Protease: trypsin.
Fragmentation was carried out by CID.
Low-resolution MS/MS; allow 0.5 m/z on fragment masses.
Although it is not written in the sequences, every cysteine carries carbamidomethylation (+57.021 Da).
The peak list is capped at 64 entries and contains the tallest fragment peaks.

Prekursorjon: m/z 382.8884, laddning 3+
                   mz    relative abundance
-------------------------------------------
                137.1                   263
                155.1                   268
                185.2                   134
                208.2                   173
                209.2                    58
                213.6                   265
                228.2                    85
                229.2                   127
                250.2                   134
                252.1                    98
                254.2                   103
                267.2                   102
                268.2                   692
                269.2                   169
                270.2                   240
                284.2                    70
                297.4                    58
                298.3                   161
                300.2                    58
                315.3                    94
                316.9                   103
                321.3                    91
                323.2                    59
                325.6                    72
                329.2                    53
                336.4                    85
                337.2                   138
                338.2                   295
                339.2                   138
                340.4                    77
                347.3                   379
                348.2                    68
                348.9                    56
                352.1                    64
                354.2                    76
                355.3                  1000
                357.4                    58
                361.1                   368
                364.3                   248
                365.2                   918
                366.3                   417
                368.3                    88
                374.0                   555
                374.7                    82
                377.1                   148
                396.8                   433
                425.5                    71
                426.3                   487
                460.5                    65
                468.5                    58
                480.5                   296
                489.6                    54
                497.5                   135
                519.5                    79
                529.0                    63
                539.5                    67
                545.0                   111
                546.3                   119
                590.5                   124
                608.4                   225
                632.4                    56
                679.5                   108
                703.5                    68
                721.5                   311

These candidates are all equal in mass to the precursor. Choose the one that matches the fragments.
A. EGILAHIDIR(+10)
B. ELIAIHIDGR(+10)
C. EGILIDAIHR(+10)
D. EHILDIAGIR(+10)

The answer is EHILDIAGIR(+10), option D. Tally of matched b and y ions: 5 for A, 4 for B, 3 for C and 13 for D.

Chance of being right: 99%
Fragment annotation: y1 at 185.2, y2 at 298.3, y3 at 355.3, y4 at 426.3, y5 at 539.5, y5²⁺ at 270.2, b2 at 267.2, b5 at 608.4, b6 at 721.5, b6²⁺ at 361.1, b7²⁺ at 396.8, b8²⁺ at 425.5, y3-NH3 at 338.2, b6-H2O at 703.5, parent-H2O³⁺ at 377.1